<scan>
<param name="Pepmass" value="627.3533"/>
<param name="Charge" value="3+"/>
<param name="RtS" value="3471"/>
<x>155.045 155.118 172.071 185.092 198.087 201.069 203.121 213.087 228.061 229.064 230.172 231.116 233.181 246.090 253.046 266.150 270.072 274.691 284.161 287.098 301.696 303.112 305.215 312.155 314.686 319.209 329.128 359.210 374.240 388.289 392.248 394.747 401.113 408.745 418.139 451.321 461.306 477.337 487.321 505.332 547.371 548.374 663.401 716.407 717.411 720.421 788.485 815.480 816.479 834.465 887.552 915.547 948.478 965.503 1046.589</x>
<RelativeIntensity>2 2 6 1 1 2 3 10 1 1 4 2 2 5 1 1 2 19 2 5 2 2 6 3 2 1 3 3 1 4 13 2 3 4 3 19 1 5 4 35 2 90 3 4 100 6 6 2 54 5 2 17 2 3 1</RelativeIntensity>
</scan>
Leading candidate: (tmtpro)-SLPDVVMNGDPK(tmtpro), very strong, 99%
Modified residues: a TMTpro tag on the N-terminus and a TMTpro tag on K12
Elemental formula: C70[13C]14H140N16[15N]4O25S
Calculated monoisotopic mass: 1879.0370 Da
Share of listed intensity explained: 89%
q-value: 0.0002
Taxon: Homo sapiens
Precursor neutral mass: 1879.038 Da
Residues whose order the peaks leave open: P3-D4
Ions assigned: 172.071 is internal NG, 185.092 is internal PD-28, 203.121 is internal VM-28, 213.087 is internal PD, 231.116 is internal VM, 246.090 is internal MN, 274.691 is y2(2+), 287.098 is internal NGD, 303.112 is internal MNG, 305.215 is intact tag, 312.155 is internal PDV, 392.248 is b1, 418.139 is internal MNGD, 451.321 is y1, 477.337 is a2, 487.321 is b2-18, 505.332 is b2, 548.374 is y2, 663.401 is y3, 717.411 is b4, 720.421 is y4, 788.485 is a5, 816.479 is b5, 834.465 is y5, 887.552 is a6, 915.547 is b6, 948.478 is y6-17, 965.503 is y6, 1046.589 is b7

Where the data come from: Sample from Homo sapiens. Sample conditions: material: cells. Proteins were proteolysed with trypsin. Precursors were fragmented using HCD.